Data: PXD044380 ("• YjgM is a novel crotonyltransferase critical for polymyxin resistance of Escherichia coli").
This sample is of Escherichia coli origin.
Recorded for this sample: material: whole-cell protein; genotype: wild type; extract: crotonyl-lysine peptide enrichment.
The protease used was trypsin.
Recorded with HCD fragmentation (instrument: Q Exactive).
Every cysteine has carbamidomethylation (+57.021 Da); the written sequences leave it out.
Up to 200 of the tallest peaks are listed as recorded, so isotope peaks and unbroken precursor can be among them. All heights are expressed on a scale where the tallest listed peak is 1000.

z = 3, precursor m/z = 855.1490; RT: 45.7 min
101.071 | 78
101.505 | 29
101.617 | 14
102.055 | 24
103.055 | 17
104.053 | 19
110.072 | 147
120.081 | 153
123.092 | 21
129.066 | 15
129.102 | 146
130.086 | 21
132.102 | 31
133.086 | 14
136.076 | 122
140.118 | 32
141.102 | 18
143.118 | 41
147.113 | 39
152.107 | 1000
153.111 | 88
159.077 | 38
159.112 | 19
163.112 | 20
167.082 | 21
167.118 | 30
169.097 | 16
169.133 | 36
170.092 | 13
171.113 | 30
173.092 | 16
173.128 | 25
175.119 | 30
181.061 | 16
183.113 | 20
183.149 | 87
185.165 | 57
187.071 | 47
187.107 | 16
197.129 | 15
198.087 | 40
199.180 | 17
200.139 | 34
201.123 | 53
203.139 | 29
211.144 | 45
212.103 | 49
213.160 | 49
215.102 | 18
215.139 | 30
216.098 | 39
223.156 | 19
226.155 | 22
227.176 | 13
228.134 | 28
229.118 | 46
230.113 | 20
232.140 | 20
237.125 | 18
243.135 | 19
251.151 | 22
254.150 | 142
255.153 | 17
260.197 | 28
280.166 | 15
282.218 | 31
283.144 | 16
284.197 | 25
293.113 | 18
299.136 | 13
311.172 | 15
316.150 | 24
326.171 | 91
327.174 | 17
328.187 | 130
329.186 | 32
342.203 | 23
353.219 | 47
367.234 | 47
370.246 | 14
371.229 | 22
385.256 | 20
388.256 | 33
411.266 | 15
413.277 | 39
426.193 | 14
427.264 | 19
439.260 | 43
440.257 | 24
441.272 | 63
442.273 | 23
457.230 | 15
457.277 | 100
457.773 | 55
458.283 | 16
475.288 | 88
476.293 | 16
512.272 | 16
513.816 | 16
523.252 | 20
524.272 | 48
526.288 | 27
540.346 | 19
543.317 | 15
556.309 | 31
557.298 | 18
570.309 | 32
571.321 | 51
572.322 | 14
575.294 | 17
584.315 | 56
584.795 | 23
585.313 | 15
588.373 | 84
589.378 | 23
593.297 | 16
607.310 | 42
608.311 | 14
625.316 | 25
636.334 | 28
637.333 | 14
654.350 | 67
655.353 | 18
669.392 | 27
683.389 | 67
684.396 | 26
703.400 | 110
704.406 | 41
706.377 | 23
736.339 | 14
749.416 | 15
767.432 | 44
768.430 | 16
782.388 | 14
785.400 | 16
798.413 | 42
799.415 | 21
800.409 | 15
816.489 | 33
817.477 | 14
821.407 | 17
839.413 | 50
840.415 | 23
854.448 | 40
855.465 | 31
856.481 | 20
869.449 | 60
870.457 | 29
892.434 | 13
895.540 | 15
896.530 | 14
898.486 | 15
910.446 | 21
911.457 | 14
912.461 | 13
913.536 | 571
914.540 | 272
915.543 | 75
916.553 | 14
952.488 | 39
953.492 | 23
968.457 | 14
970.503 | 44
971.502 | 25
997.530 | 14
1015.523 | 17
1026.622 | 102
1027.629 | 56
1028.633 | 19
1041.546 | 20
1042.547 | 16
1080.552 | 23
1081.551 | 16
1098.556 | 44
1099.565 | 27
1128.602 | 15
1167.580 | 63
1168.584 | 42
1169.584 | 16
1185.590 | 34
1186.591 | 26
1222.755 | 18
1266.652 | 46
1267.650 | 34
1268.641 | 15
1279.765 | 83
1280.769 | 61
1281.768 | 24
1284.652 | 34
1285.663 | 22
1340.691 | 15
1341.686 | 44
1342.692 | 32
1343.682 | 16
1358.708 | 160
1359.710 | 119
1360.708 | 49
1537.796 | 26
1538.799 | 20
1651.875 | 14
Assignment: GIIYHVDATQSVGK(cr)LPIDLSQLK - 90%
PTMs: crotonylation on K14
Precursor error: +7.6 ppm
Share of listed intensity explained: 45%
Backbone bonds with an ion: 20 of 22
Neutral mass: 2562.425 Da
Annotated peaks: 913.536 y8, 914.540 y8 iso1, 110.072 immonium H, 129.102 y1-H2O, 136.076 immonium Y, 703.400 y6, 1026.622 y9, 457.277 y8^2, 326.171 int(PID), 475.288 y4, 588.373 y5, 1279.765 y11, 101.071 immonium Q, 915.543 y8 iso2, 683.389 b6, 654.350 int(PIDLSQ), 1167.580 b11-H2O, 1280.769 y11 iso1, 869.449 b8, 584.315 b5, 1027.629 y9 iso1, 353.219 int(VGK(cr)), 367.234 int(GK(cr)L), 1266.652 b12-H2O, 970.503 b9, 1341.686 b13, 1098.556 b10, 1168.584 b11-H2O iso1, 798.413 b7, 143.118 a2, 704.406 y6 iso1, 147.113 y1, 952.488 b9-H2O, 1284.652 b12, 1185.590 b11, 1267.650 b12-H2O iso1, 388.256 y3, 816.489 y7, 1342.692 b13 iso1, 171.113 b2, 870.457 b8 iso1, 260.197 y2, 526.288 int(PIDLS), 1099.565 b10 iso1, 1186.591 b11 iso1, 1537.796 b14, 684.396 b6 iso1, 284.197 b3, 971.502 b9 iso1, 316.150 int(DLS), 1281.768 y11 iso2, 589.378 y5 iso1, 342.203 int(IDL), 1080.552 b10-H2O, 953.492 b9-H2O iso1, 371.229 y3-NH3, 1285.663 b12 iso1, 799.415 b7 iso1, 130.086 y1-NH3, 1538.799 b14 iso1, 1028.633 y9 iso2, 655.353 int(PIDLSQ) iso1, 1222.755 y10, 327.174 int(PID) iso1, 593.297 b11^2, 476.293 y4 iso1, 513.816 y9^2, 1169.584 b11-H2O iso2, 1081.551 b10-H2O iso1, 585.313 b5 iso1, 370.246 y3-H2O, 916.553 y8 iso3